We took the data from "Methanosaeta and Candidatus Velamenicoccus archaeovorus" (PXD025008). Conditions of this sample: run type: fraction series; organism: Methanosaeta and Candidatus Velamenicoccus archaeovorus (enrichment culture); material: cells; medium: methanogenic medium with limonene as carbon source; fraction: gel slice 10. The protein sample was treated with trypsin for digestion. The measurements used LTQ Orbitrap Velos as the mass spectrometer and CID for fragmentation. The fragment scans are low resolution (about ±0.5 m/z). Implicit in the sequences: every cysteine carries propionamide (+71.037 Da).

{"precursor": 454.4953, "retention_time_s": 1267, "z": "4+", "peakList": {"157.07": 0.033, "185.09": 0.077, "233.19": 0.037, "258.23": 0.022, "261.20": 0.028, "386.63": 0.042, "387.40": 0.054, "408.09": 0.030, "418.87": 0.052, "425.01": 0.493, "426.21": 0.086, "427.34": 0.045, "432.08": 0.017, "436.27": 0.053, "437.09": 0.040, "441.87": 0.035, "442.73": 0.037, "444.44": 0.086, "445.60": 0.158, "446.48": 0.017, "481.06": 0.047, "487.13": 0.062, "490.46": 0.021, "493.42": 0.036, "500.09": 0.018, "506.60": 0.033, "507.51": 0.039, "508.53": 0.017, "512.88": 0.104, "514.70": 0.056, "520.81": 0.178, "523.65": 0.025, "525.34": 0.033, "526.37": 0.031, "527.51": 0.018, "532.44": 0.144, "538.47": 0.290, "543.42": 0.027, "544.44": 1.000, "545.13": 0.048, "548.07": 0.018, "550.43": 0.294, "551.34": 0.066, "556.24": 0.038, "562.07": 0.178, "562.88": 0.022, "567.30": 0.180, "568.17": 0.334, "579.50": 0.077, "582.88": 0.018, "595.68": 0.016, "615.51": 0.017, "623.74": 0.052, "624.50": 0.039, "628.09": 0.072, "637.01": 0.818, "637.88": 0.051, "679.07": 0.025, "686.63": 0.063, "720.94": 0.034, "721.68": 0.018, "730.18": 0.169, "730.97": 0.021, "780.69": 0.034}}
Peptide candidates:
1. IAATSVDGSDRPLKEQK: confident
Molecular formula: C76H131N23O28; Theoretical neutral mass: 1813.9534 Da; Mass error: -0.7 ppm; Intensity explained: 56%; Bond coverage: 9 of 16; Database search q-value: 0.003; Order taken from the database: G8-S9, D10-L13, K14-K17
Ions assigned: {"185.09": "b(2)", "425.01": "y(11)^3+", "444.44": "b(5)", "507.51": "y(8)^2+", "520.81": "y(14)^3+", "532.44": "y(4)", "543.42": "b(6)", "544.44": "y(15)^3+", "568.17": "y(16)^3+", "579.50": "y(10)^2+", "637.01": "y(11)^2+", "686.63": "y(12)^2+", "730.18": "y(13)^2+", "780.69": "y(14)^2+"}